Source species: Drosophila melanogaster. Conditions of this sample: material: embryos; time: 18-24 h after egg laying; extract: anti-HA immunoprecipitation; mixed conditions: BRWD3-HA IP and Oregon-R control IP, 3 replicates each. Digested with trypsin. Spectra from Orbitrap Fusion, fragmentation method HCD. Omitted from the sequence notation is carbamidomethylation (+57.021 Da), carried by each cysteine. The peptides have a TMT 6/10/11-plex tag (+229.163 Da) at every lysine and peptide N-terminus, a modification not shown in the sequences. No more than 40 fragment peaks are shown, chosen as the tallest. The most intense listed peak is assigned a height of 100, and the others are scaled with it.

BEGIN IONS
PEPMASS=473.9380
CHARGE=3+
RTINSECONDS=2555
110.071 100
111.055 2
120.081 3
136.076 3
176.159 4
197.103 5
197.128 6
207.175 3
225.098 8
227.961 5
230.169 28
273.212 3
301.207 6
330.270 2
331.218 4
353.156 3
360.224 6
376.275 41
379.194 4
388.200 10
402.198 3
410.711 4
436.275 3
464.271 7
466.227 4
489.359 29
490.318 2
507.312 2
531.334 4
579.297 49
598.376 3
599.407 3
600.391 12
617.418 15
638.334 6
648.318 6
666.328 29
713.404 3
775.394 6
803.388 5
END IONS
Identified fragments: 376.275 is y1 +K, 489.359 is y2 +L, 617.418 is y3 +Q, 301.207 is b1 +A, 464.271 is b2 +Y, 579.297 is b3 +D, 666.328 is b4 +S, 803.388 is b5 +H, 402.198 is b5 2+, 466.227 is b6 2+ +Q, 599.407 is y3-H2O, 600.391 is y3-NH3, 648.318 is b4-H2O, 273.212 is a1, 436.275 is a2, 638.334 is a4, 775.394 is a5, 197.103 is int(SH-CO), 225.098 is int(SH), 353.156 is int(SHQ), 110.071 is H immonium, 136.076 is Y immonium, 230.169 is cleaved tag
Sequence: AYDSHQLK (0.99)
Formula: C58[13C]8H104N14[15N]2O18; Monoisotopic mass: 1418.7924 Da; Explained intensity: 84%; Protein's organism: Drosophila melanogaster; Measured neutral mass: 1418.792 Da; Order not fixed by the main ion series: none